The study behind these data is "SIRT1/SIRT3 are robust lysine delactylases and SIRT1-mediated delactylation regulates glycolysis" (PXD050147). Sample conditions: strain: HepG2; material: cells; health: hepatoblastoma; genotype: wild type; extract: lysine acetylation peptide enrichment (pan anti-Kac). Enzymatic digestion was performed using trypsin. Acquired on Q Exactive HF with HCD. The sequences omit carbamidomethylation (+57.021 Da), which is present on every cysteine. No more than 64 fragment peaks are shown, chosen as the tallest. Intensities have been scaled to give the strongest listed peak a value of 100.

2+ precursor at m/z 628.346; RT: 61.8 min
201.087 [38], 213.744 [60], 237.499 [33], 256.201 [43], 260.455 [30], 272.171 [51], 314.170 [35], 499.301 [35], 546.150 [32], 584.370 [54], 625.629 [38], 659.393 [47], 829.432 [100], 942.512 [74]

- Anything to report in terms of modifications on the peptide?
  Yes. What should be reported: acetylation on K6.

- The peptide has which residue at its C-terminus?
  Arginine [R].

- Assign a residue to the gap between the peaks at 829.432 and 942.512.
  Gap of 113.080 observed, consistent with residue mass 113.084 for leucine or isoleucine (L/I).

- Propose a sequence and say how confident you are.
  1. EAIICK(ac)NIPR (confidence 99%)

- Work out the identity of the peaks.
  201.087 is b2, 272.171 is y2, 314.170 is b3, 499.301 is y4, 829.432 is y6, 942.512 is y7

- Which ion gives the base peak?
  m/z 829.432 corresponds to y6, i.e. the last 6 residues (CKNIPR), charge 1+.

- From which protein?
  Isocitrate dehydrogenase [NADP] cytoplasmic (IDH1, O75874), residues 110 to 119.

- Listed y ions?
  y2, y4, y6 and y7.